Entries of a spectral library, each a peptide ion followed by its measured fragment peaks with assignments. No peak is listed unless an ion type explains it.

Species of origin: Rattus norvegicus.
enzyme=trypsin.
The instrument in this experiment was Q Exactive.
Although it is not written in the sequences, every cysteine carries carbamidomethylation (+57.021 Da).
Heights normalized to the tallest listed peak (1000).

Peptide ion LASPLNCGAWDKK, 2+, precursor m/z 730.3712
(1188.576 1000) <y10>
(594.792 615) <y10++>
(864.406 520) <y7>
(129.103 435) <y1-H2O>
(147.113 361) <y1>
(576.313 275) <y4>
(1091.542 258) <y9>
(272.158 244) <b3>
(704.372 238) <y6>
(613.279 226) <internal PLNCGA>
(130.087 209) <y1-NH3>
(159.091 208) <imm W>
(485.218 181) <internal PLNC>
Est. probability: 98%

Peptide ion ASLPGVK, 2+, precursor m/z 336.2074
(400.255 1000) <y4>
(155.081 291) <internal PG>
(254.150 284) <b3-H2O>
(600.377 194) <y6>
(147.113 181) <y1>
(513.345 164) <y5>
(303.201 156) <y3>
(129.103 142) <y1-H2O>
(131.082 140) <a2>
(159.076 130) <b2>
(246.182 126) <y2>
(130.087 82) <y1-NH3>
(272.159 40) <b3>
(141.065 31) <b2-H2O>
(200.631 29) <y4++>
(268.166 28) <internal LPG>
(382.245 27) <y4-H2O>
Est. probability: 99%

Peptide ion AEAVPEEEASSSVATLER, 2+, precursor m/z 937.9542
(272.125 1000) <b3>
(1504.722 856) <y14>
(201.087 720) <b2>
(175.119 271) <y1>
(227.103 236) <internal PE>
(949.487 212) <y9>
(343.196 207) <a4>
(1020.526 168) <y10>
(356.146 157) <internal PEE>
(1278.615 141) <y12>
(173.092 122) <a2>
(199.108 122) <internal PE-CO>
(862.460 116) <y8>
(485.186 107) <internal PEEE>
(1149.564 104) <y11>
(752.852 100) <y14++>
(371.195 94) <b4>
(589.326 84) <y5>
Est. probability: 99%